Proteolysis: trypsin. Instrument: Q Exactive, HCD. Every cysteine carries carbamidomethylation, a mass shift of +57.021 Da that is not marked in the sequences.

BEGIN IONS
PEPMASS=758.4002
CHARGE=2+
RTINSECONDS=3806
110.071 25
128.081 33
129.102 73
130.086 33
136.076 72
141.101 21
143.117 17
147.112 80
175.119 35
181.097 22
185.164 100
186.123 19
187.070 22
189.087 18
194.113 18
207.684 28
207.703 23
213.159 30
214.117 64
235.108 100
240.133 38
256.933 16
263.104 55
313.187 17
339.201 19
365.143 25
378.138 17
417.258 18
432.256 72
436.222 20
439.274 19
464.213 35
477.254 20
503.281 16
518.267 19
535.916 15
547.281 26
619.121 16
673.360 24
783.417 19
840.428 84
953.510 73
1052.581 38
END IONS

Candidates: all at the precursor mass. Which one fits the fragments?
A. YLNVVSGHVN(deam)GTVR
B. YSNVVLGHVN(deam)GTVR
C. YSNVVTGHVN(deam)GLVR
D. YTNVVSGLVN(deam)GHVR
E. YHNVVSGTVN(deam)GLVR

Answer: B
A count of matched b and y ions gives 5 for A, 10 for B, 6 for C, 1 for D and 1 for E.

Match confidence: confident
Matched peaks: imm(H) at 110.071, imm(Y) at 136.076, y1 at 175.119, int(NVV) at 313.187, b3 at 365.143, y4 at 432.256, b4 at 464.213, y9++ at 477.254, y5 at 547.281, y7 at 783.417, y8 at 840.428, y9 at 953.510, y10 at 1052.581